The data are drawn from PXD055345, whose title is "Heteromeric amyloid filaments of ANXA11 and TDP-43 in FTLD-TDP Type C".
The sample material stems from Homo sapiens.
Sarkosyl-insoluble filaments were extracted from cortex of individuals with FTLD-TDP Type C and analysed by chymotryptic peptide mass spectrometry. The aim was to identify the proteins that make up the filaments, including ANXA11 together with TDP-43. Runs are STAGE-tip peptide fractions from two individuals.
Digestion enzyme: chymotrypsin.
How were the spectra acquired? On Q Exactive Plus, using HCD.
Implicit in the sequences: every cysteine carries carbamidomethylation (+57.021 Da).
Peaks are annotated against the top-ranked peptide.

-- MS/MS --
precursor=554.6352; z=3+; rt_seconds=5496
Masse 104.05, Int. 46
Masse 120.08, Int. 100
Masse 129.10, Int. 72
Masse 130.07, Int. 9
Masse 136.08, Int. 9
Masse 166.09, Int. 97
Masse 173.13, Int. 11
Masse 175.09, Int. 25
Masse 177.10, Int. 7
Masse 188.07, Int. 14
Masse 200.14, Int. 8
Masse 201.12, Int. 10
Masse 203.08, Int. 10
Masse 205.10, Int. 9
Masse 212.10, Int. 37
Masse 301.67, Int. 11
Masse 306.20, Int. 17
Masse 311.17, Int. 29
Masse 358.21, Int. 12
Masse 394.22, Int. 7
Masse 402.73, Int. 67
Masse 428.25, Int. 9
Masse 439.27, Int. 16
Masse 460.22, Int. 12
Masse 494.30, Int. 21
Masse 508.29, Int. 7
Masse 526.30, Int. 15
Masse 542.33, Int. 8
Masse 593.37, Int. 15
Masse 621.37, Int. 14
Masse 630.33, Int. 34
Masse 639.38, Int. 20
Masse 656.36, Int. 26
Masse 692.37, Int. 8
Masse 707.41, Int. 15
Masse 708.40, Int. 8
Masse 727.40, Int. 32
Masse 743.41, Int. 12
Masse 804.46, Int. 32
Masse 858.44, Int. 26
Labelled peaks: [(120.08, "imm. F"), (166.09, "y1"), (402.73, "y7++"), (104.05, "imm. M"), (212.10, "int. PN"), (630.33, "b6"), (804.46, "y7"), (311.17, "int. PNV"), (858.44, "b8"), (175.09, "a2"), (494.30, "y4"), (639.38, "int. PNVKSI"), (439.27, "int. PNVK"), (593.37, "y5"), (526.30, "int. PNVKS"), (707.41, "y6"), (460.22, "b4"), (743.41, "b7"), (173.13, "int. SI-CO"), (201.12, "int. SI"), (203.08, "b2"), (200.14, "int. AK"), (692.37, "b13++"), (394.22, "y7-NH3++")]
Assignment: MAKEGLLDPNVKSIF [secure, 99%]
PTMs: none | Formula: C75H124N18O22S | Explained intensity: 72% | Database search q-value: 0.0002 | Protein: ERI1 exoribonuclease 3 (ERI3, O43414)